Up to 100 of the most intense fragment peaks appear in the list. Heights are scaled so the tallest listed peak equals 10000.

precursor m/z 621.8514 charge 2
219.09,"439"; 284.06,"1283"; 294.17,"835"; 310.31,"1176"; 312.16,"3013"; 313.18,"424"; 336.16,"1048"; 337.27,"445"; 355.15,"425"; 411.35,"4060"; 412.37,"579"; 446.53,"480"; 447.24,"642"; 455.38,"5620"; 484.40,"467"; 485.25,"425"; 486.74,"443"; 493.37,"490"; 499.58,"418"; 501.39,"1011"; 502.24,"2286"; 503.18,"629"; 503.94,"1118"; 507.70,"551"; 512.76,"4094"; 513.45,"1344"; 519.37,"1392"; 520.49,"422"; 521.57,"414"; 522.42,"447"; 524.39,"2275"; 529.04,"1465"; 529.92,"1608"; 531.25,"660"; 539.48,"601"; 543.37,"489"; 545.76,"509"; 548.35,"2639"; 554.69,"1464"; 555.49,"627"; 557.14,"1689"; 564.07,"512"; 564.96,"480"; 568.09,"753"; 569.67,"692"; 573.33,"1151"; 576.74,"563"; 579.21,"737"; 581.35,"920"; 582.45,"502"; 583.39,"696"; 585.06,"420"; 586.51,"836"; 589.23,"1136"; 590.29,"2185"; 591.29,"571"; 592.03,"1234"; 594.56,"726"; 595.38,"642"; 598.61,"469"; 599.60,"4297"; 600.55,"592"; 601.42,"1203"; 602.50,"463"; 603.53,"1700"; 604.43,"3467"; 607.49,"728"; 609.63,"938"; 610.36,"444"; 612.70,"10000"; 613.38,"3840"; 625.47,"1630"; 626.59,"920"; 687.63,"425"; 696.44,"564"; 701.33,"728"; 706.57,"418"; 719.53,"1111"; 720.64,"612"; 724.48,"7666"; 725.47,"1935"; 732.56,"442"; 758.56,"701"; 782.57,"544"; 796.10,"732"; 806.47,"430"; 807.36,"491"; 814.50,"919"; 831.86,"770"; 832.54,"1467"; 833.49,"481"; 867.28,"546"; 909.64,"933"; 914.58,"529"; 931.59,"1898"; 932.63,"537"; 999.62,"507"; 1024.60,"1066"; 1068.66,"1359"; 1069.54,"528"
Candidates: {"FADK(cam)VTIVHR": "high, 90%"}
Mass error: +0.2 ppm
Explained intensity: 53%
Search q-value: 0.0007
From protein: Thioredoxin reductase (trxB, P66010)
Residues: 166-175
Species: Staphylococcus aureus
Precursor neutral mass: 1241.688 Da
Residues the ladder does not order: none
Peaks accounted for: b(2) = 219.09; y(2)-18 = 294.17; y(2) = 312.16; y(3) = 411.35; y(3) isotope = 412.37; y(7)^2+ = 455.38; b(4)-18 = 501.39; b(4)-17 = 502.24; b(4)-17 isotope = 503.18; y(8)^2+ = 512.76; b(4) = 519.37; b(4) isotope = 520.49; y(4) = 524.39; y(9)^2+ = 548.35; b(5)-17 = 601.42; b(5)-17 isotope = 602.50; y(5)-18 = 607.49; p-18^2+ = 612.70; y(5) = 625.47; b(6)-18 = 701.33; y(6)-18 = 706.57; b(6) = 719.53; b(6) isotope = 720.64; y(6) = 724.48; y(6) isotope = 725.47; b(7)-18 = 814.50; b(7) = 832.54; b(7) isotope = 833.49; y(7) = 909.64; b(8)-17 = 914.58; b(8) = 931.59; b(8) isotope = 932.63; y(8) = 1024.60; b(9) = 1068.66; b(9) isotope = 1069.54

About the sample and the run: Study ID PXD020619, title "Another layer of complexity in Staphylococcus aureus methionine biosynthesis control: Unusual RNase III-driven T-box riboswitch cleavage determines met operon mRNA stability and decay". The analysed material came from Staphylococcus aureus subsp. aureus str. Newman. Experimental condition: strain: Newman; material: cells; medium: chemically defined medium without methionine; treatment: methionine addition after methionine deprivation; dose: 10 mM methionine; time: 60 min after methionine addition; method: Orbitrap Elite, label-free. Peptides were generated by digestion with trypsin. Dissociation method: CID. Fragment masses are of low resolution, good to about 0.5 m/z.